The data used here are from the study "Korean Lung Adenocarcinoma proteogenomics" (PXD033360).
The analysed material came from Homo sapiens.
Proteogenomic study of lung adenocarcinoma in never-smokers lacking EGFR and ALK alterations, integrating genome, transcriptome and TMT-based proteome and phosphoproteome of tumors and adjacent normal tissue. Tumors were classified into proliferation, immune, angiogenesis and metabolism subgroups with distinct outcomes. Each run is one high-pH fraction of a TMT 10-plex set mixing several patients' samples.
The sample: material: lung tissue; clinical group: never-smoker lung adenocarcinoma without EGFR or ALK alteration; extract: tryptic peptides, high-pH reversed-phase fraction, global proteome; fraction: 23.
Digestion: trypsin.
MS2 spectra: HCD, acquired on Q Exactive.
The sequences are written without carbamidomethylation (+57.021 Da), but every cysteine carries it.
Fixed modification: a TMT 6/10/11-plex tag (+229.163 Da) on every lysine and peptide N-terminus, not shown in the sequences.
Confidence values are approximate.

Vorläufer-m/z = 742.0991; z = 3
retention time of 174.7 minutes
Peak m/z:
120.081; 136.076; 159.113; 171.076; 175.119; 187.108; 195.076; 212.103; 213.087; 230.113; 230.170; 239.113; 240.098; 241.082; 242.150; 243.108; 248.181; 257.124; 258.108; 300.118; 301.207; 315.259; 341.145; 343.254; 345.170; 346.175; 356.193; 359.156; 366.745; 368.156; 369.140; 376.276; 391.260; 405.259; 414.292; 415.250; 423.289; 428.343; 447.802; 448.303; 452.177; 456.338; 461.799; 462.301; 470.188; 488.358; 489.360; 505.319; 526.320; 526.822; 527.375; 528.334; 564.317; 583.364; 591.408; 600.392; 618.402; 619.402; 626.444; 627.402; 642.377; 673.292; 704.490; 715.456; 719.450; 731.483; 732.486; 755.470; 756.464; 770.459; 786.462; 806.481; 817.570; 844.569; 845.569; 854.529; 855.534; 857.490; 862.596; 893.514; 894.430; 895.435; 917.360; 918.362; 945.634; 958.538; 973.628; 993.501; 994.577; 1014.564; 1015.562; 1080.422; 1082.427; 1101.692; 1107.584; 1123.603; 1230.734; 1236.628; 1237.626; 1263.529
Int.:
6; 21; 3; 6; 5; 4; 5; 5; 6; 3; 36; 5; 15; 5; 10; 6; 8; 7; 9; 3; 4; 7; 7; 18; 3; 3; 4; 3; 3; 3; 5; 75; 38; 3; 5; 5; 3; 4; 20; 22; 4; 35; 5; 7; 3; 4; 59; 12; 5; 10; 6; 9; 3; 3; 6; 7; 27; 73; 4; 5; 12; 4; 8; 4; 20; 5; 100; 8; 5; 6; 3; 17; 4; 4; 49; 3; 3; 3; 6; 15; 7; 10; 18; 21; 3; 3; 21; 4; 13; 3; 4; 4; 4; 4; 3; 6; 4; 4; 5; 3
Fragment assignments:
imm. Y 136.076
QE-CO internal 230.113
cleaved tag 230.170
QE-H2O internal 240.098
LQ internal 242.150
QQ internal 257.124
QE internal 258.108
a1 315.259
QET-H2O internal 341.145
b1 343.254
QET internal 359.156
y1 376.276
a2 428.343
b2 456.338
y2 489.360
a3 591.408
y3-H2O 600.392
y3 618.402
b3 619.402
a4 704.490
y4 719.450
b4 732.486
y5 806.481
a5 817.570
b5 845.569
y6 893.514
a6 945.634
b6 973.628
b7 1101.692
y8 1123.603
b8 1230.734
Best match: LLYLLQQETSSTELK (firm, 99%)
PTMs: only the fixed ones; Formula: C95[13C]8H172N20[15N]2O31; Monoisotopic mass: 2223.2768 Da; Precursor mass error: -0.6 ppm; Bond coverage: 14 of 14; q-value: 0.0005; Protein: Armadillo repeat-containing protein 8 (ARMC8, Q8IUR7)